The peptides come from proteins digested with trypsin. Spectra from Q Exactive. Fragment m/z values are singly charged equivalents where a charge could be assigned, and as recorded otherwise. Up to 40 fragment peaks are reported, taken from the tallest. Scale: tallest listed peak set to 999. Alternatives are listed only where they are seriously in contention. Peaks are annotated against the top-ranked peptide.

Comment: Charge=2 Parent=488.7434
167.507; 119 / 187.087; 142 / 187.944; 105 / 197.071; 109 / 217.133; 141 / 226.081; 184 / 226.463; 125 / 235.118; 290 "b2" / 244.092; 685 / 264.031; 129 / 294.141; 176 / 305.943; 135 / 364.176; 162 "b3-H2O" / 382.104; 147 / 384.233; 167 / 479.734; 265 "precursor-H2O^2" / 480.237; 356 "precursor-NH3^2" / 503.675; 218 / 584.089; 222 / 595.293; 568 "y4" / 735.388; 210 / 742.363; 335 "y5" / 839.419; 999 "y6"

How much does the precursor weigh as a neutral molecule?
975.472 Da = 2 × (m/z − 1.00728).

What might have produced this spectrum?
HPFFWSR (high, 95%)

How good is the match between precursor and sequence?
The deviation from the calculated m/z of 488.7430 is +0.7 ppm.

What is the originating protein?
Serine/threonine-protein kinase/endoribonuclease IRE2 (ERN2, Q76MJ5), residues 778 to 784.

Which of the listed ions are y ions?
y4, y5 and y6.

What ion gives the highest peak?
m/z 839.419 is labelled y6, which refers to the last 6 residues (PFFWSR), charge 1+.